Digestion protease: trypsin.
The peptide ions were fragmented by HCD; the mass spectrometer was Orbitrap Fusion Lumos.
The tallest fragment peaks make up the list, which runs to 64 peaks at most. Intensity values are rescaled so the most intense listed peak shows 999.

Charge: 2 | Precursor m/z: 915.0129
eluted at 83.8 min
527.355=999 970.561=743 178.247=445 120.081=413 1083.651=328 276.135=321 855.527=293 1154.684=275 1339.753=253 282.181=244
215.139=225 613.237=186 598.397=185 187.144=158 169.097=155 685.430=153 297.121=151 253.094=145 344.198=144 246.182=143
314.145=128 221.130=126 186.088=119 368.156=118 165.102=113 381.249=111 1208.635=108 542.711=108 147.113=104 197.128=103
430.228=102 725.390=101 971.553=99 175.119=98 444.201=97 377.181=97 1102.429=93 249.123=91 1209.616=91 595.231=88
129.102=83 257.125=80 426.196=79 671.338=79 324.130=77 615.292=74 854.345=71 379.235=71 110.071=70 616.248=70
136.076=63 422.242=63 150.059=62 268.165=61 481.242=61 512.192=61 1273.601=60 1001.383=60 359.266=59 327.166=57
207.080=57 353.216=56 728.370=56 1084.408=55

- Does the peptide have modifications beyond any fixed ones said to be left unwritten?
  Yes. Modification entry: deamidation on N9.

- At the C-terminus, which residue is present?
  Residue: lysine (K).

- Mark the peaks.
  y1 +K (147.11), y2 +V (246.18), y3 +I (359.27), y5 +PA (527.36), y6 +A (598.40), y7 +S (685.43), y9 +GL (855.53), y10 +N(deam) (970.56), y11 +L (1083.65), y12 +A (1154.68), y14 +GQ (1339.75), b2 +IT (215.14), y1-H2O (129.10), b2-H2O (197.13), b3-H2O (344.20), b7-H2O (728.37), a2 (187.14), int AP (169.10), int QG (186.09), int TF-CO (221.13), int TF (249.12), int GQA (257.13), int FQ (276.14), int PAI (282.18), int QGQ (314.15), int SAPA (327.17), int APAI (353.22), int TFQ (377.18), int PAIV (381.25), Imm-F (120.08)

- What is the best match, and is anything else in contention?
  ITFQGQALN(deam)GLSAPAIVK (confidence 99%)

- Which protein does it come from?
  Amino acid/amide ABC transporter ATP-binding protein 2, HAAT family (Moth_2498, Q2RFK9), residues 59 to 76.

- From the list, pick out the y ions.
  y1, y2, y3, y5, y6, y7, y9, y10, y11, y12 and y14.

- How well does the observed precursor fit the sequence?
  The expected m/z is 915.0120, making the error +1.0 ppm.

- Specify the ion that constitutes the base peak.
  m/z 527.355 is labelled y5, which refers to the last 5 residues (PAIVK), charge 1+.